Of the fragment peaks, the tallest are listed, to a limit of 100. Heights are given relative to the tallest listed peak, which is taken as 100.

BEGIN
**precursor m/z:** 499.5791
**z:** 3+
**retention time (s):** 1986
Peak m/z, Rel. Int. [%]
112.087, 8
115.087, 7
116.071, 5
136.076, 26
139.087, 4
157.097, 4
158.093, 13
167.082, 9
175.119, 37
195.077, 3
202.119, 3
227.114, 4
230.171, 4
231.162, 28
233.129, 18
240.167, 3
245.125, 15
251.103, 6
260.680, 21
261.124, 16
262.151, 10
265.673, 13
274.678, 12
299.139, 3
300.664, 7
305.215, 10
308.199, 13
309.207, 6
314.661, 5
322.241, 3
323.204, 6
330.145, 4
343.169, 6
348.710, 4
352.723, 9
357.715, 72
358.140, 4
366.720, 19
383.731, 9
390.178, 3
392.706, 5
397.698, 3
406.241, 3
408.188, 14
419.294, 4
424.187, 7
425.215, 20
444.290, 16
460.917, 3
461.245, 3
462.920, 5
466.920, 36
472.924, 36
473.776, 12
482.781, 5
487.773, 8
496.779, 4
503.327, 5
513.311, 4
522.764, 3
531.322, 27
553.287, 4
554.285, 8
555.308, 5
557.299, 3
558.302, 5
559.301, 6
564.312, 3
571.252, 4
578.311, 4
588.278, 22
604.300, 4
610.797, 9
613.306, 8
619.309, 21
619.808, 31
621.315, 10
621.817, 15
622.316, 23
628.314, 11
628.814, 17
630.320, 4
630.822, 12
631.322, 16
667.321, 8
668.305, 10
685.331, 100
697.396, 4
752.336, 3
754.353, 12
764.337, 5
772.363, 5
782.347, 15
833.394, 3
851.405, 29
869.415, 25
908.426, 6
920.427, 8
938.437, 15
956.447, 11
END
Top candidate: (tmtpro)-RS(ph)PSPYYSR
Conf.: more likely than not, 80%
Not ruled out: (tmtpro)-RSPS(ph)PYYSR (less likely, 15%)
Precursor neutral mass: 1495.715 Da
Fragment annotation (best match):
112.087 → imm R-NH3
136.076 → imm Y
158.093 → y1-NH3
175.119 → y1
231.162 → b1²⁺
233.129 → int(PY-CO)
245.125 → y2-NH3
251.103 → int(YS)
261.124 → int(PY)
262.151 → y2
265.673 → b2-H3PO4²⁺
305.215 → cleaved tag
314.661 → b2²⁺
343.169 → y5²⁺
357.715 → b4-H3PO4²⁺
397.698 → b4-H2O²⁺
406.241 → b5-H3PO4²⁺
408.188 → y3-NH3
424.187 → int(PYY)
425.215 → y3
466.920 → p-H3PO4³⁺
487.773 → b6-H3PO4²⁺
571.252 → y4-NH3
588.278 → y4
628.314 → b2
667.321 → y5-H2O
668.305 → y5-NH3
685.331 → y5
754.353 → y6-H2O
772.363 → y6
851.405 → y7-H2O
869.415 → y7
938.437 → y8-H3PO4

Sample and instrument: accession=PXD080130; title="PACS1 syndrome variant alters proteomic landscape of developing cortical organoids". The sample under study is from Homo sapiens. Recorded for this sample: material: cortical organoids. Digestion protease: trypsin. Which instrument and fragmentation? Orbitrap Fusion Lumos and HCD.